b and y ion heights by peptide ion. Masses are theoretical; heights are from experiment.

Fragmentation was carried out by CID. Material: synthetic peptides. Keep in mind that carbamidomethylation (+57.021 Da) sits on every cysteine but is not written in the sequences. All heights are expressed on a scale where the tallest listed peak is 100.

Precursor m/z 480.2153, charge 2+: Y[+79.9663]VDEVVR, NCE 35
175.119 24 y1
274.187 37 y2
343.105 43 b2
358.701 1 y6^2
373.256 21 y3
458.132 12 b3
502.298 13 y4
587.175 15 b4
617.325 100 y5
686.243 31 b5
716.394 2 y6
785.312 41 b6

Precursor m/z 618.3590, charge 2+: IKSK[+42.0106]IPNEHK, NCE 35
242.186 18 b2
284.172 18 y2
306.708 2 b5^2
312.659 2 y5^2
329.218 6 b3
355.234 2 b6^2
369.201 1 y6^2
412.255 3 b7^2
413.214 5 y3
454.253 2 y7^2
476.777 6 b8^2
497.769 22 y8^2
499.324 13 b4
527.257 23 y4
545.306 25 b9^2
561.817 35 y9^2
612.408 26 b5
624.310 37 y5
709.461 2 b6
737.394 23 y6
823.504 4 b7
907.500 14 y7
952.546 33 b8
994.532 100 y8
1089.605 24 b9

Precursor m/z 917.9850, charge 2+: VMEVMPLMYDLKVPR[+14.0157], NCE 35
286.187 3 y2
360.159 8 b3
385.256 3 y3
459.227 6 b4
513.351 3 y4
518.286 3 y8^2
590.268 6 b5
623.355 20 y10^2
626.435 10 y5
688.875 11 y11^2
738.409 6 y12^2
741.462 7 y6
775.395 1 b13^2
800.404 6 b7
802.931 7 y13^2
868.451 6 y14^2
904.525 14 y7
1035.566 10 y8
1148.650 5 y9
1209.535 2 b10
1245.702 100 y10
1322.619 4 b11
1376.743 18 y11
1450.714 2 b12
1475.811 3 y12
1549.783 12 b13
1646.835 1 b14

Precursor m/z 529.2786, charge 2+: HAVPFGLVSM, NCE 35
150.058 3 y1
209.103 2 b2
237.090 53 y2
308.172 9 b3
336.159 24 y3
361.703 5 b7^2
405.224 2 b4
411.237 43 b8^2
454.753 68 b9^2
506.264 13 y5
552.293 3 b5
609.314 3 b6
653.333 2 y6
722.398 40 b7
750.385 13 y7
821.467 100 b8
908.499 26 b9

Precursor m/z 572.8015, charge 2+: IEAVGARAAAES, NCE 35
235.092 6 y2
243.134 27 b2
302.656 2 y6^2
306.130 11 y3
314.171 27 b3
366.685 2 y8^2
377.167 2 y4
384.722 3 b8^2
413.239 19 b4
416.220 2 y9^2
420.240 6 b9^2
448.204 5 y5
451.738 6 y10^2
455.759 15 b10^2
470.261 27 b5
516.259 3 y11^2
520.280 100 b11^2
541.298 11 b6
604.305 11 y6
675.342 9 y7
697.399 12 b7
732.363 79 y8
768.436 8 b8
831.432 23 y9
839.473 59 b9
902.469 51 y10
910.510 43 b10
1031.512 2 y11
1039.553 5 b11

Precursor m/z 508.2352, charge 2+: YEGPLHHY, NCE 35
182.081 4 y1
293.113 33 b2
319.140 7 y2
333.672 2 y5^2
350.135 6 b3
362.182 35 y6^2
417.698 23 b7^2
426.704 18 y7^2
456.199 8 y3
560.271 3 b5
569.283 2 y4
666.336 11 y5
697.330 5 b6
723.357 100 y6
834.389 7 b7
852.400 7 y7

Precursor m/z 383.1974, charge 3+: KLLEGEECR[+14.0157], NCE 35
175.086 3 y2^2
189.135 12 y1
239.608 28 y3^2
242.186 20 b2
271.171 6 b5^2
304.129 9 y4^2
332.640 35 y5^2
335.692 72 b6^2
349.165 52 y2
355.270 47 b3
397.161 13 y6^2
400.213 24 b7^2
453.703 8 y7^2
478.208 100 y3
480.229 5 b8^2
484.313 52 b4
510.245 2 y8^2
541.334 13 b5
607.250 3 y4
664.272 3 y5
670.377 21 b6
799.420 1 b7

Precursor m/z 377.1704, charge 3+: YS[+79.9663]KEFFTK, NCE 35
147.113 15 y1
198.118 16 y3^2
230.086 10 b3^2
248.160 33 y2
271.652 23 y4^2
294.607 21 b4^2
331.069 4 b2
336.174 1 y5^2
368.141 47 b5^2
395.229 100 y3
400.221 14 y6^2
441.675 4 b6^2
459.164 3 b3
483.720 38 y7^2
492.199 6 b7^2
542.297 26 y4
588.207 5 b4
671.340 9 y5
735.275 1 b5

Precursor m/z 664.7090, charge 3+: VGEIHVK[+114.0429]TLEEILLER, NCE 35
268.645 1 b5^2
286.140 8 b3
304.162 18 y2
322.211 1 y5^2
386.732 3 y6^2
399.224 7 b4
417.246 70 y3
439.248 17 b7^2
451.253 3 y7^2
489.772 7 b8^2
507.795 5 y8^2
530.330 100 y4
536.283 20 b5
546.314 68 b9^2
558.319 9 y9^2
610.835 57 b10^2
635.351 35 b6
643.414 72 y5
675.357 25 b11^2
679.388 13 y10^2
728.922 11 y11^2
731.899 100 b12^2
772.456 62 y6
788.441 77 b13^2
797.452 23 y12^2
844.983 36 b14^2
853.994 21 y13^2
877.489 21 b7
901.499 66 y7
909.504 20 b15^2
918.515 12 y14^2
947.026 30 y15^2
978.537 9 b8
1014.583 10 y8
1091.621 6 b9
1115.631 7 y9
1220.663 3 b10

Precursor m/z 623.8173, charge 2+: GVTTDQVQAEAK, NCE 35
218.150 6 y2
258.145 4 b3
323.182 1 y6^2
347.193 6 y3
359.193 1 b4
418.230 16 y4
474.219 5 b5
495.249 4 y9^2
546.288 100 y5
595.307 2 y11^2
602.278 8 b6
645.357 13 y6
701.346 10 b7
773.415 15 y7
829.405 10 b8
888.442 21 y8
900.442 7 b9
989.490 18 y9
1029.485 12 b10
1090.537 9 y10
1100.522 7 b11

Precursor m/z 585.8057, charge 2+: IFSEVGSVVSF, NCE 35
166.086 2 y1
253.118 19 y2
352.187 7 y3
451.255 13 y4
477.234 8 b4
538.287 10 y5
576.303 100 b5
595.309 22 y6
633.324 4 b6
694.377 13 y7
720.356 14 b7
819.425 12 b8
823.420 2 y8
910.452 1 y9
918.493 34 b9
1005.525 17 b10

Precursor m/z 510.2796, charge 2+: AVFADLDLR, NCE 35
171.113 13 b2
175.119 2 y1
288.203 14 y2
318.181 13 b3
389.218 13 b4
403.230 9 y3
425.227 100 y7^2
474.761 2 y8^2
504.245 1 b5
516.314 4 y4
617.329 6 b6
631.341 30 y5
702.378 29 y6
732.356 8 b7
845.440 3 b8
849.446 92 y7